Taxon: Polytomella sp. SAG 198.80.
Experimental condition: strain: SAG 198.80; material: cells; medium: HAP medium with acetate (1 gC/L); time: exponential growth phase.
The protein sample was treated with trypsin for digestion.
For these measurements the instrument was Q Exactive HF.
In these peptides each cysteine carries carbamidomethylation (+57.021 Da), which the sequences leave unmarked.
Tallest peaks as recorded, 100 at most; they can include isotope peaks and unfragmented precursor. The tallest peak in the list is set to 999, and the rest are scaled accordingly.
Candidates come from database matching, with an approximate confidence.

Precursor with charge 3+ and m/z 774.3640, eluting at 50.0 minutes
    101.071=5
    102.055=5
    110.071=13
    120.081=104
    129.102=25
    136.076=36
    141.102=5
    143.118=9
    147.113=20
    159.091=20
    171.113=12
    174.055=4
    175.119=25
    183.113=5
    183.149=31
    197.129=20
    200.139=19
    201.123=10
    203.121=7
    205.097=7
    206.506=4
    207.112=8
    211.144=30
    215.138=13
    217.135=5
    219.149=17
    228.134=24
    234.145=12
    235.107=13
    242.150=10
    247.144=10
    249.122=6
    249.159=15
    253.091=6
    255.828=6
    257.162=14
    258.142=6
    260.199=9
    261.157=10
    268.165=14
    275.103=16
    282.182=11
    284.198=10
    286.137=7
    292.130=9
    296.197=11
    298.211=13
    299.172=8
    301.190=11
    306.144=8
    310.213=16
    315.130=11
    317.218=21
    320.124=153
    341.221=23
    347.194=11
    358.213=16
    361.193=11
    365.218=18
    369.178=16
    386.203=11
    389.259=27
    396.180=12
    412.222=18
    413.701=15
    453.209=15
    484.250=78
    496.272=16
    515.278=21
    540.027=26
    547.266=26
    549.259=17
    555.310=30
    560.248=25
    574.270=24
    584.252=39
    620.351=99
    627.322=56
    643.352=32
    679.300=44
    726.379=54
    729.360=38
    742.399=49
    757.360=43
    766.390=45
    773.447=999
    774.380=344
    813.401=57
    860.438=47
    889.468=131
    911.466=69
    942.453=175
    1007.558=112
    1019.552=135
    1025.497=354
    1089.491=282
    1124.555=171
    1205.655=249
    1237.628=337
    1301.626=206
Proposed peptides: {"DGFVMGEGAGVLVM[Oxidation]ESLEHAEK": "probable"}
Intensity explained: 26%; Backbone bonds with an ion: 10 of 21; Source protein: 3-oxoacyl-[acyl-carrier-protein] synthase (PPAR00522_LOCUS16765, A0A7S0V9B0); Measured neutral mass: 2320.070 Da
Interpreted peaks: 102.055 is Imm-E, 110.071 is Imm-H, 120.081 is Imm-F, 129.102 is y1-H2O, 147.113 is y1, 228.134 is internal AGV, 258.142 is y2-H2O, 292.130 is a3, 315.130 is internal GEGA, 320.124 is b3, 341.221 is internal AGVL, 347.194 is y3, 484.250 is y4, 726.379 is y6, 729.360 is y13²⁺, 813.401 is y7, 942.453 is y8, 1089.491 is y9, 1124.555 is y10-CH4SO, 1301.626 is y11